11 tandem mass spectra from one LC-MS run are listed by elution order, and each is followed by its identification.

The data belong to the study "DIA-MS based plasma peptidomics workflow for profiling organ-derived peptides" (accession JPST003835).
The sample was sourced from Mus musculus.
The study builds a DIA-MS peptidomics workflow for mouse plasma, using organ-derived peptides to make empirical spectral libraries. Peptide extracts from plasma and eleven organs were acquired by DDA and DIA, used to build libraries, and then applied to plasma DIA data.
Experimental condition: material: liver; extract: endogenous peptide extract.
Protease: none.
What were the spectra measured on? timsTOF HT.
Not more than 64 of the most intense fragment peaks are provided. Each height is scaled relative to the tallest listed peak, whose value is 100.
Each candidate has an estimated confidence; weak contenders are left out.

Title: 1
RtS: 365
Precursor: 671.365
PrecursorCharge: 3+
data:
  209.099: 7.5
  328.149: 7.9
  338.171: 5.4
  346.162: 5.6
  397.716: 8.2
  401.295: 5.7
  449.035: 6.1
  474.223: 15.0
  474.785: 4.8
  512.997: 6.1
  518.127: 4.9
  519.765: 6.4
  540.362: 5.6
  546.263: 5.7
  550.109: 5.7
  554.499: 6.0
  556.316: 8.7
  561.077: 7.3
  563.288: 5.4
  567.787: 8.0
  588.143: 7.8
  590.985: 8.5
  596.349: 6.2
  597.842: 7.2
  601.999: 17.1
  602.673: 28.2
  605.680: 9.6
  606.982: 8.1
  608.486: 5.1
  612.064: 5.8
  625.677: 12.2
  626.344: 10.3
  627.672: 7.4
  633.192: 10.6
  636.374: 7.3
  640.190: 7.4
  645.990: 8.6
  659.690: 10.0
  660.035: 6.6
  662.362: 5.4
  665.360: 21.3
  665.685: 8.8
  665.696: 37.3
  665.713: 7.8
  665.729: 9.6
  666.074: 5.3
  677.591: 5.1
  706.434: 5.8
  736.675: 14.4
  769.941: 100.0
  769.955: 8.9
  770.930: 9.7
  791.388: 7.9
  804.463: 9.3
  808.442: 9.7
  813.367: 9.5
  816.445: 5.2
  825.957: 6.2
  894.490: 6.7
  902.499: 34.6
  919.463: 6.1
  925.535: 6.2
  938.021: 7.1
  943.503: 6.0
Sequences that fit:
- HAHQPLHSQPQGHRLLR 90%
Modified residues: none | Calculated mass: 2011.0725 Da | Cleavages seen: 6 of 16 | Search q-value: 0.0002 | Organism: Mus musculus | Order taken from the database: P5-H7, S8-R14, L15-R17
Fragment ions: {"401.295": "y3", "596.349": "y10²⁺", "769.941": "y13²⁺", "556.316": "y14³⁺", "902.499": "y15²⁺", "601.999": "y15³⁺", "938.021": "y16²⁺", "209.099": "b2", "346.162": "b3", "474.223": "b4", "540.362": "y4-NH3", "328.149": "b3-H2O", "665.360": "precursor-H2O³⁺", "665.685": "precursor-NH3³⁺", "665.696": "precursor-H2O³⁺ isotope"}

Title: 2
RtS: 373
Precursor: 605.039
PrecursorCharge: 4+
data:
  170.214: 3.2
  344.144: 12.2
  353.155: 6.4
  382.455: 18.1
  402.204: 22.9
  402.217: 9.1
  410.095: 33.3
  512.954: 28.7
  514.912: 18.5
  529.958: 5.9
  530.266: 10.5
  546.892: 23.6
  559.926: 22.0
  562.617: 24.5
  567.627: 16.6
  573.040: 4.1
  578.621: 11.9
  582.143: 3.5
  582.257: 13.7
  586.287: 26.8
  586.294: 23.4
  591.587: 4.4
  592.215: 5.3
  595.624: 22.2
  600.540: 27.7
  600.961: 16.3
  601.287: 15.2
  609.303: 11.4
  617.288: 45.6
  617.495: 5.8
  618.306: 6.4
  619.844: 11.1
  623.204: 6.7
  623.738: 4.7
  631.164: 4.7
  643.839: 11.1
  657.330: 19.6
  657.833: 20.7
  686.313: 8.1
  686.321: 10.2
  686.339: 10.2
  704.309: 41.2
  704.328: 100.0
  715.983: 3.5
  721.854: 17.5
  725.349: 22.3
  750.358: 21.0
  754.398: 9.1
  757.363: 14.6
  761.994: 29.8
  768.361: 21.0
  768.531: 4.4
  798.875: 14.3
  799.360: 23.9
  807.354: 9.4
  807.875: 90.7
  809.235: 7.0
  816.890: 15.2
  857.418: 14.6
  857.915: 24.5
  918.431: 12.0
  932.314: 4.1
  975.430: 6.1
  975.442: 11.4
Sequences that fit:
- APRKEDRSASSGAEGDVSSEREP 90%
Modified residues: none | Calculated mass: 2416.1215 Da | Cleavages seen: 7 of 22 | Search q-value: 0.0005 | Organism: Mus musculus | Order taken from the database: A1-A13, E20-P23
Fragment ions: {"530.266": "y4", "617.288": "y5", "704.328": "y6", "402.204": "y7²⁺", "918.431": "y8", "975.442": "y9", "657.330": "b13²⁺", "721.854": "b14²⁺", "750.358": "b15²⁺", "807.875": "b16²⁺", "857.418": "b17²⁺", "600.961": "b18³⁺", "686.313": "y6-H2O", "344.144": "y6-NH3²⁺", "798.875": "b16-H2O²⁺", "799.360": "b16-NH3²⁺", "600.540": "precursor-H2O⁴⁺", "657.833": "b13²⁺ isotope", "857.915": "b17²⁺ isotope"}

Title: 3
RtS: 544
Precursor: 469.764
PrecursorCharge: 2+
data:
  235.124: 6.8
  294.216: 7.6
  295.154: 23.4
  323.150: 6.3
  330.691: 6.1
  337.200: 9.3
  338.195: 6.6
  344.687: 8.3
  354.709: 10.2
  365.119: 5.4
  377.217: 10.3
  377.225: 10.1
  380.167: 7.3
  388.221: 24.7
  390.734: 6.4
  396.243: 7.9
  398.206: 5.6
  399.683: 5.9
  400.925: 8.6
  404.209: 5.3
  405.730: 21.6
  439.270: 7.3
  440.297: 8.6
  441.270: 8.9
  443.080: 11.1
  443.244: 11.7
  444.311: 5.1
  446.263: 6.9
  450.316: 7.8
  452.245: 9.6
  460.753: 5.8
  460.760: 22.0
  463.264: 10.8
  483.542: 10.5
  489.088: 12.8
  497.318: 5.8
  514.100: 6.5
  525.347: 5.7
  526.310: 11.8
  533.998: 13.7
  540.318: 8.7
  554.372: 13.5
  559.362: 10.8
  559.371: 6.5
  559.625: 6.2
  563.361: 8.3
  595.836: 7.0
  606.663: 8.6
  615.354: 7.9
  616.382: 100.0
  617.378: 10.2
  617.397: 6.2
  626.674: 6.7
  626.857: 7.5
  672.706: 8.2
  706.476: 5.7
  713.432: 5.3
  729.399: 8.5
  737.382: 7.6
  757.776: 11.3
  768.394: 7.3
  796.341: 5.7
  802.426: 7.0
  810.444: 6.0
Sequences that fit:
- GAGHGIGRLT 90%
Modified residues: none | Calculated mass: 937.5094 Da | Cleavages seen: 4 of 9 | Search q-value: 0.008 | Order taken from the database: G1-A2, I6-T10
Fragment ions: {"559.362": "y5", "616.382": "y6", "377.225": "y7²⁺", "405.730": "y8²⁺", "323.150": "b4", "380.167": "b5", "344.687": "b8-H2O²⁺", "802.426": "b9-NH3", "295.154": "a4", "460.760": "precursor-H2O²⁺"}

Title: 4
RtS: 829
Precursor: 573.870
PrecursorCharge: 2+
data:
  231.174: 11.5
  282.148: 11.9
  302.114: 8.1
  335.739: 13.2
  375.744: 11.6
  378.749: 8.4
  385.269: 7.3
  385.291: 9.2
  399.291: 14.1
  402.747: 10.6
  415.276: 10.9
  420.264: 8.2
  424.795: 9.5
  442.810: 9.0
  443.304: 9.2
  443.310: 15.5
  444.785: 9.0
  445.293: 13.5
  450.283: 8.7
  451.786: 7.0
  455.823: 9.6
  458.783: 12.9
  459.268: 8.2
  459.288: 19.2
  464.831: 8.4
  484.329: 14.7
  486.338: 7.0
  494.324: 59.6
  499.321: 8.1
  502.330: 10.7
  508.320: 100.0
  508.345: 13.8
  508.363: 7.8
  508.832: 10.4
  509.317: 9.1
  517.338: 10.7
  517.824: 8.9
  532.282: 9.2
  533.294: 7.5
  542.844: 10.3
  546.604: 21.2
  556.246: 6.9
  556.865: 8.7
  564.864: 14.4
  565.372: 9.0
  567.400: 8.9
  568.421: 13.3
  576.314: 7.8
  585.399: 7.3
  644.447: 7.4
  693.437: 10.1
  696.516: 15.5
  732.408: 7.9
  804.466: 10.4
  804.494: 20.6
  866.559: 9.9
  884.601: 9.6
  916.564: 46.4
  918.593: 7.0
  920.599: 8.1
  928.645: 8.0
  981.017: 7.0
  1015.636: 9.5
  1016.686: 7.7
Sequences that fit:
- MSTKKKVLVL 99%
Modified residues: none | Calculated mass: 1145.7206 Da | Cleavages seen: 5 of 9 | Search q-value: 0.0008 | Organism: Mus musculus | Order taken from the database: T3-K5, K6-L8
Fragment ions: {"231.174": "y2", "928.645": "y8", "464.831": "y8²⁺", "508.345": "y9²⁺", "576.314": "b5", "916.564": "b8", "458.783": "b8²⁺", "1015.636": "b9", "508.320": "b9²⁺", "455.823": "y8-H2O²⁺", "302.114": "b3-H2O", "499.321": "b9-H2O²⁺", "564.864": "precursor-H2O²⁺", "385.291": "internal KKK", "486.338": "internal TKKK"}

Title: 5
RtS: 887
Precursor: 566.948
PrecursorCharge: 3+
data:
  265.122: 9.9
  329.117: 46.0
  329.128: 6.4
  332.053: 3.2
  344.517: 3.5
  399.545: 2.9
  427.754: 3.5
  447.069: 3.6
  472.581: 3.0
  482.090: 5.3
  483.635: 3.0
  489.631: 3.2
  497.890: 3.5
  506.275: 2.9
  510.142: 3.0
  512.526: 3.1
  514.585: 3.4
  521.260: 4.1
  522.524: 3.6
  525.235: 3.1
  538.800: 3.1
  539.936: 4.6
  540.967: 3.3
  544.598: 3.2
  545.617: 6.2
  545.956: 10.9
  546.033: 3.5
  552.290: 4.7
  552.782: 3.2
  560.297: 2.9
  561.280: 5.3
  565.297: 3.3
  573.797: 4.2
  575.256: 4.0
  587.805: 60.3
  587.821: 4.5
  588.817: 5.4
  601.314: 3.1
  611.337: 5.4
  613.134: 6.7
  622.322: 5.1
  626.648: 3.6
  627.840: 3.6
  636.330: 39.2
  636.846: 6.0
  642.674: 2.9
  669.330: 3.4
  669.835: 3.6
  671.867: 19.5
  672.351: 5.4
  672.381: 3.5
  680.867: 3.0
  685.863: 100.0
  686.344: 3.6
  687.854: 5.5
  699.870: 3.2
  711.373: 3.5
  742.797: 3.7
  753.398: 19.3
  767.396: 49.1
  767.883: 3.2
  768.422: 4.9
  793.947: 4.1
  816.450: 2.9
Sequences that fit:
- KGNYAERVGAGAPVYM[Oxidation] 90%
Modified residues: oxidation on M16 | Calculated mass: 1697.8195 Da | Cleavages seen: 5 of 15 | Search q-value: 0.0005 | Order taken from the database: K1-G11
Fragment ions: {"329.117": "y2", "525.235": "y4", "552.290": "b11²⁺", "587.805": "b12²⁺", "636.330": "b13²⁺", "685.863": "b14²⁺", "767.396": "b15²⁺", "545.617": "precursor-CH4SO³⁺", "545.956": "precursor-CH4SO³⁺ isotope"}

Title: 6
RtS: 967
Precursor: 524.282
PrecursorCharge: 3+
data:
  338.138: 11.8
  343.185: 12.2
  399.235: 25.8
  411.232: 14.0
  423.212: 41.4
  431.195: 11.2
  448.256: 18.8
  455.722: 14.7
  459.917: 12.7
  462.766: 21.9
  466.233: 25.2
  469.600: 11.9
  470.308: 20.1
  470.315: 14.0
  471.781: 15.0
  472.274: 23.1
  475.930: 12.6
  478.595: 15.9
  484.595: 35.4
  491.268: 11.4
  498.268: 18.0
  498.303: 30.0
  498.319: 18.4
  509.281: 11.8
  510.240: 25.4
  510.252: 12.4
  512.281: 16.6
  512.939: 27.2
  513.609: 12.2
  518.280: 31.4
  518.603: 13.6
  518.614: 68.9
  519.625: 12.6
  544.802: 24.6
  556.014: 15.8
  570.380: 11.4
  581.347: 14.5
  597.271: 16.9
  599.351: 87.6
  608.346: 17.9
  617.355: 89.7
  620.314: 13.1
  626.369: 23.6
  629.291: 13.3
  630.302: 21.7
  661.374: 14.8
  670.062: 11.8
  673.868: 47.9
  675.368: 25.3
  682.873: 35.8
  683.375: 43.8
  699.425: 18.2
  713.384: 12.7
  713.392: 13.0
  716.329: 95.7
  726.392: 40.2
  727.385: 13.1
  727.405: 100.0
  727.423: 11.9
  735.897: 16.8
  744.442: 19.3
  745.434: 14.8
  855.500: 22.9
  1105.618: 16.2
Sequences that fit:
- [Acetyl]-SIRVTQKSYKMST 99%
Modified residues: acetylation on the N-terminus | Calculated mass: 1569.8185 Da | Cleavages seen: 10 of 12 | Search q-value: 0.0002 | Organism: Mus musculus | Order taken from the database: S1-R3
Fragment ions: {"338.138": "y3", "466.233": "y4", "629.291": "y5", "716.329": "y6", "399.235": "b3", "498.303": "b4", "599.351": "b5", "727.405": "b6", "855.500": "b7", "471.781": "b8²⁺", "1105.618": "b9", "617.355": "b10²⁺", "682.873": "b11²⁺", "726.392": "b12²⁺", "581.347": "b5-H2O", "462.766": "b8-H2O²⁺", "608.346": "b10-H2O²⁺", "673.868": "b11-H2O²⁺", "470.308": "a4", "518.280": "precursor-H2O³⁺", "518.603": "precursor-NH3³⁺", "510.240": "internal SYKM", "683.375": "b11²⁺ isotope"}

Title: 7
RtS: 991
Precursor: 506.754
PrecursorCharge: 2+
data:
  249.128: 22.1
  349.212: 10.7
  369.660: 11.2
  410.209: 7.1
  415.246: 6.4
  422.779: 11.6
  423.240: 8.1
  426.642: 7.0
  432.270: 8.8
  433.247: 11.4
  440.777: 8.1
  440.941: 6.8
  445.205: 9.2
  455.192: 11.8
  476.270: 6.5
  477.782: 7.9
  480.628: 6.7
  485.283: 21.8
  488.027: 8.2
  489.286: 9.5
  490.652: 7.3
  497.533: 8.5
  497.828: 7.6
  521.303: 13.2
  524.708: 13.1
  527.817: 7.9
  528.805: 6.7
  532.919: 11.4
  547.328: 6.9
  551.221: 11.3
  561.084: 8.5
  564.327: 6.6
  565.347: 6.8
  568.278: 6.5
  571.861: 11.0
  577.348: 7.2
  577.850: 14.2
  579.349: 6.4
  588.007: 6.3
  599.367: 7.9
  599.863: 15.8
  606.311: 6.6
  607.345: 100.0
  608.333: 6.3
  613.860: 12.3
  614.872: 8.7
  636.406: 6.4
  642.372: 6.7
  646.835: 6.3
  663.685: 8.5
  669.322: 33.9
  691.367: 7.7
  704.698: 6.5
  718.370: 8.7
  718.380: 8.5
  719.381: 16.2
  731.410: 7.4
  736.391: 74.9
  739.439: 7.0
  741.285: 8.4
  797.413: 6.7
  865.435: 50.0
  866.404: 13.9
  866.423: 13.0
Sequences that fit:
- FEEPTYVK 99%
Modified residues: none | Calculated mass: 1011.4913 Da | Cleavages seen: 4 of 7 | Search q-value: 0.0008 | Order taken from the database: P4-V7
Fragment ions: {"607.345": "y5", "736.391": "y6", "865.435": "y7", "866.404": "b7", "718.380": "y6-H2O", "249.128": "a2"}

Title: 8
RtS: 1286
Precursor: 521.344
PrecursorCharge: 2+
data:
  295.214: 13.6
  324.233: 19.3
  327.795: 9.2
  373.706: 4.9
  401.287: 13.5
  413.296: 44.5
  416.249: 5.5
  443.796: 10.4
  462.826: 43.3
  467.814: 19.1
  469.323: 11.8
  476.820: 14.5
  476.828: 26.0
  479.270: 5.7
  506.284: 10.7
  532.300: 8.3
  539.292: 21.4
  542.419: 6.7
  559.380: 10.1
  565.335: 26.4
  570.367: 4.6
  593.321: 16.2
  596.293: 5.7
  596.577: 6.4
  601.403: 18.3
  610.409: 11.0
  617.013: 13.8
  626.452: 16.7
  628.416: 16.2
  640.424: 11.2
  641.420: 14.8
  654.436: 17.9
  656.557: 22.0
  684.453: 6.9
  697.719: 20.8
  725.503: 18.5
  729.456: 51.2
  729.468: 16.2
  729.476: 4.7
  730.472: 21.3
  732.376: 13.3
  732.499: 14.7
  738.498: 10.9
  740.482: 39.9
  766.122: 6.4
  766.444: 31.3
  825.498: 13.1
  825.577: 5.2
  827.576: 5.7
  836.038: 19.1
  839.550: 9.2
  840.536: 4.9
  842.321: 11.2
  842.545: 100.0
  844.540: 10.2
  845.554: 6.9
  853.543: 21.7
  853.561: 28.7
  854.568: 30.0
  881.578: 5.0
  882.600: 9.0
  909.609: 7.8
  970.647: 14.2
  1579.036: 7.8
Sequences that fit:
- AKITRLGLVA 99%
Modified residues: none | Calculated mass: 1040.6706 Da | Cleavages seen: 8 of 9 | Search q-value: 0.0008 | Organism: Mus musculus | Order taken from the database: L6-G7
Fragment ions: {"628.416": "y6", "729.456": "y7", "842.545": "y8", "970.647": "y9", "570.367": "b5", "740.482": "b7", "853.561": "b8", "476.820": "b9²⁺", "295.214": "b3-H2O", "467.814": "b9-H2O²⁺", "854.568": "b8 isotope"}

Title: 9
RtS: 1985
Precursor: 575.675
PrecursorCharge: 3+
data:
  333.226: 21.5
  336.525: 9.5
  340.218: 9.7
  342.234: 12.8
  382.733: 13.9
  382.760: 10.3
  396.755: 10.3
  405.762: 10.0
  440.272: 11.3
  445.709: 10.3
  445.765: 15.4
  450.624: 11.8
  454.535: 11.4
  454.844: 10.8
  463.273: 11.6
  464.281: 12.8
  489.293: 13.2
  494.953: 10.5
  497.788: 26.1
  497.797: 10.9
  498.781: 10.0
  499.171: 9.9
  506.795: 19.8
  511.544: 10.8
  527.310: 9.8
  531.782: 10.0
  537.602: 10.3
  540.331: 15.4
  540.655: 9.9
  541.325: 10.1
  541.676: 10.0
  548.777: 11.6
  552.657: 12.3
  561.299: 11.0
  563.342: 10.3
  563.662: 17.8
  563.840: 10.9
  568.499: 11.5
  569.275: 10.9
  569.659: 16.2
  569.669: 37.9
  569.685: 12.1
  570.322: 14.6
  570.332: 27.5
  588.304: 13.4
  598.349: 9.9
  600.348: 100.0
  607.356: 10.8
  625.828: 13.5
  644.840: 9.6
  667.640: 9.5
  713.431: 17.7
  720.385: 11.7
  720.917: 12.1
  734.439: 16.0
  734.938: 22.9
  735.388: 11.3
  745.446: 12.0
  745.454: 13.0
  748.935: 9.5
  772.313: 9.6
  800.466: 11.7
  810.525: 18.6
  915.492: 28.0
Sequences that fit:
- EKLRALVDSLSARGPL 90%
Modified residues: none | Calculated mass: 1723.9945 Da | Cleavages seen: 6 of 15 | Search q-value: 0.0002 | Organism: Mus musculus | Order taken from the database: E1-K2, L3-V7, S11-G14, P15-L16
Fragment ions: {"600.348": "y6", "713.431": "y7", "800.466": "y8", "915.492": "y9", "734.439": "y14²⁺", "810.525": "b7", "405.762": "b7²⁺", "463.273": "b8²⁺", "506.795": "b9²⁺", "563.342": "b10²⁺", "748.935": "b14²⁺", "498.781": "y10-H2O²⁺", "396.755": "b7-H2O²⁺", "497.788": "b9-H2O²⁺", "598.349": "b11-NH3²⁺", "569.669": "precursor-H2O³⁺", "563.840": "b10²⁺ isotope", "734.938": "y14²⁺ isotope"}

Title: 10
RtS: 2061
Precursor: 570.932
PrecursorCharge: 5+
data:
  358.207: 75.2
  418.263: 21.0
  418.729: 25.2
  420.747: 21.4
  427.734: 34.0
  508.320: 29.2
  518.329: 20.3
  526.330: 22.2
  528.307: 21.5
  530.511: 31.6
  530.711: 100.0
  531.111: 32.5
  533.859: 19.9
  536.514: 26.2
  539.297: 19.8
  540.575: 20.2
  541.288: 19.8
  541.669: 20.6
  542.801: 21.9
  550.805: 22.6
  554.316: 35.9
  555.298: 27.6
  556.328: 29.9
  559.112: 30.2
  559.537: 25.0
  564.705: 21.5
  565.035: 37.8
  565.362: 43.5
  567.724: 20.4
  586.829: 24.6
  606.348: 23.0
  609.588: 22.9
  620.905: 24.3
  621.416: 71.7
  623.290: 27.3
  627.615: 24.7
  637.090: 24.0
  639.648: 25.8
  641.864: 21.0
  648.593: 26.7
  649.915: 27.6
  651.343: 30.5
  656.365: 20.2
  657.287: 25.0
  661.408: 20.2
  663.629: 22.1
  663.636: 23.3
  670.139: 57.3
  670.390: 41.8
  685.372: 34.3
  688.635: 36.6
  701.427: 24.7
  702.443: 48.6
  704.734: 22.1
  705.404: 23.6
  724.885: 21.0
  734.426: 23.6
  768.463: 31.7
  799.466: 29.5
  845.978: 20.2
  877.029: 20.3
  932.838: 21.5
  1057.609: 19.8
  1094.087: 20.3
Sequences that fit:
- RFIHGKDVFEAFYKKDLAKRLLVG 90%
Modified residues: none | Calculated mass: 2849.6068 Da | Cleavages seen: 6 of 23 | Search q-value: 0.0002 | Organism: Mus musculus | Order taken from the database: R1-H4, G5-K6, V8-F9, E10-F12, K14-G24
Fragment ions: {"620.905": "y11²⁺", "702.443": "y12²⁺", "704.734": "y18³⁺", "554.316": "b4", "427.734": "b7²⁺", "550.805": "b9²⁺", "418.729": "b7-H2O²⁺"}

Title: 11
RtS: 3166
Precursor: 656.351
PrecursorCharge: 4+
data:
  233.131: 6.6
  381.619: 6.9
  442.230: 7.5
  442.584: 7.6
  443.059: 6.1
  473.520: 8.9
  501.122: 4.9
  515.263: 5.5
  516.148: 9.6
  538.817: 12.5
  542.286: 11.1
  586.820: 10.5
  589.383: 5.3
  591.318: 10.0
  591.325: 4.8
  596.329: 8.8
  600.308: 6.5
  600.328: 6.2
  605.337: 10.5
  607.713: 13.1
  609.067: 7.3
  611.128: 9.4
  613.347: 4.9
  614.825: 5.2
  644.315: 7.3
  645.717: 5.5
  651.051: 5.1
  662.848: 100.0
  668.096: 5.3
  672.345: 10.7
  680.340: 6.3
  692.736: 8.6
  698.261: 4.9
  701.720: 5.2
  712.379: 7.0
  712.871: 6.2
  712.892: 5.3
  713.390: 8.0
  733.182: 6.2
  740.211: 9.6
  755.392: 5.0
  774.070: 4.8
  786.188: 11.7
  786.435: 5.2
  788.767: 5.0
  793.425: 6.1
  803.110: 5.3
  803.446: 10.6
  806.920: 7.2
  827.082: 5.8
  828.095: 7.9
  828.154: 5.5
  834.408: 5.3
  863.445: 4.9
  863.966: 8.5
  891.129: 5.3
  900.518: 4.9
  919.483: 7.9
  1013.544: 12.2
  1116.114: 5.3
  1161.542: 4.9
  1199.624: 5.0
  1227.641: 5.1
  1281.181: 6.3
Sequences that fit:
- TDWRLILDWVPYINGKFKKDD 90%
Modified residues: none | Calculated mass: 2621.3642 Da | Cleavages seen: 6 of 20 | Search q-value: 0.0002 | Organism: Mus musculus | Order taken from the database: T1-L5, L7-D8, Y12-D21
Fragment ions: {"1227.641": "y10", "662.848": "y11²⁺", "442.230": "y11³⁺", "712.379": "y12²⁺", "919.483": "y15²⁺", "672.345": "b5", "1013.544": "b8", "1199.624": "b9", "600.308": "b9²⁺", "591.318": "b9-H2O²⁺"}